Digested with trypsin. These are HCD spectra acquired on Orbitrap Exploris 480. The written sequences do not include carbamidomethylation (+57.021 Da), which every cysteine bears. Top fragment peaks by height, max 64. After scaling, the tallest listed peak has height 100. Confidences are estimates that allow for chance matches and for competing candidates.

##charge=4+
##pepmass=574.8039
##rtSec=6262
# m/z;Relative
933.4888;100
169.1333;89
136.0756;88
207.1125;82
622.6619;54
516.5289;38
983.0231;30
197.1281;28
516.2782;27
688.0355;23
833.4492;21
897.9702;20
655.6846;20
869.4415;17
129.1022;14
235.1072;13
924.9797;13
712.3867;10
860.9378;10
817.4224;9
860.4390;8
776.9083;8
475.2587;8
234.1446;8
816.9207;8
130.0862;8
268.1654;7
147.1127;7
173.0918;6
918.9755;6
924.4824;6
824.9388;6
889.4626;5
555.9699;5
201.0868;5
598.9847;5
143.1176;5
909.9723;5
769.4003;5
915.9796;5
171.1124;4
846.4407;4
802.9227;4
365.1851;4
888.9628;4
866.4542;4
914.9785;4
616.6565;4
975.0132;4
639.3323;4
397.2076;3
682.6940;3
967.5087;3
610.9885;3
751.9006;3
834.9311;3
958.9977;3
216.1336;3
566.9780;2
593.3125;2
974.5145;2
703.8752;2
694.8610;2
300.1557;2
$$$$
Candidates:
1) AYPVAELELRNVCRFIMSK	high
Modifications: only the fixed ones | Chemical formula: C102H166N28O28S2 | Precursor mass error: -0.1 ppm | Explained intensity: 88% | Backbone bonds with an ion: 11 of 18
Assignments: {"147.1127": "y1", "234.1446": "y2", "365.1851": "y3", "712.3867": "y11^2+", "475.2587": "y11^3+", "776.9083": "y12^2+", "833.4492": "y13^2+", "555.9699": "y13^3+", "897.9702": "y14^2+", "598.9847": "y14^3+", "933.4888": "y15^2+", "622.6619": "y15^3+", "983.0231": "y16^2+", "655.6846": "y16^3+", "688.0355": "y17^3+", "516.2782": "y17^4+", "235.1072": "b2", "909.9723": "b15^2+", "129.1022": "y1-H2O", "130.0862": "y1-NH3", "216.1336": "y2-H2O", "703.8752": "y11-NH3^2+", "824.9388": "y13-NH3^2+", "888.9628": "y14-H2O^2+", "889.4626": "y14-NH3^2+", "924.4824": "y15-H2O^2+", "924.9797": "y15-NH3^2+", "974.5145": "y16-NH3^2+", "207.1125": "a2", "143.1176": "int VA-CO", "169.1333": "int PV-CO", "171.1124": "int VA", "173.0918": "int AE-CO", "197.1281": "int PV", "201.0868": "int AE", "268.1654": "int PVA", "300.1557": "int VAE", "397.2076": "int PVAE", "639.3323": "int PVAELE", "136.0756": "imm. Y", "516.5289": "y17^4+ isotope", "975.0132": "y16-NH3^2+ isotope"}